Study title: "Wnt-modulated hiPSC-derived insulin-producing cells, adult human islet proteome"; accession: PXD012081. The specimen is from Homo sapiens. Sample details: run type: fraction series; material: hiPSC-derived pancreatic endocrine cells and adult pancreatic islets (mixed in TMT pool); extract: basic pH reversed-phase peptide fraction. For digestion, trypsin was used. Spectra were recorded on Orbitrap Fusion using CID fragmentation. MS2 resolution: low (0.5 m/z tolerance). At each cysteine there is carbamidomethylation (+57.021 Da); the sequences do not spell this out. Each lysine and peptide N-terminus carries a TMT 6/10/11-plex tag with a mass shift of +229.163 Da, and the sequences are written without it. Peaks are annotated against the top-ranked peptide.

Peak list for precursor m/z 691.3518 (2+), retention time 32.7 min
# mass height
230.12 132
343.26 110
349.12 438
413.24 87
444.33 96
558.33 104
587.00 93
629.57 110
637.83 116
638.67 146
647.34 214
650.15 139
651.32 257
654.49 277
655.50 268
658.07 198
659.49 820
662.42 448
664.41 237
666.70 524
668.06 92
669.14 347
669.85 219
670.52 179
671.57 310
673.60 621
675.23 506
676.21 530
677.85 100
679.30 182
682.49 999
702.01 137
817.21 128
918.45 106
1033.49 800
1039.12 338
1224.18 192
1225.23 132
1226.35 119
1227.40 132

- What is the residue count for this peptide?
  Residues: 10.

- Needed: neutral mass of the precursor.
  1380.689 Da, found by subtracting 1.00728 from the m/z and multiplying the difference by 2.

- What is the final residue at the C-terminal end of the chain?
  R (arginine).

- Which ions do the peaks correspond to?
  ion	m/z
y(3)	349.12
y(9)	1039.12
b(1)	343.26
b(2)	444.33
b(3)	558.33
b(5)	817.21
b(6)	918.45
b(7)	1033.49
y(6)-NH3	679.30
p-H2O(2+)	682.49

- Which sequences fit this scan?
  1. ITNQMTDSSR (0.99)

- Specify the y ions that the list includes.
  y3 and y9.

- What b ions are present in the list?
  b1, b2, b3, b5, b6 and b7.

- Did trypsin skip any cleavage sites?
  None were missed.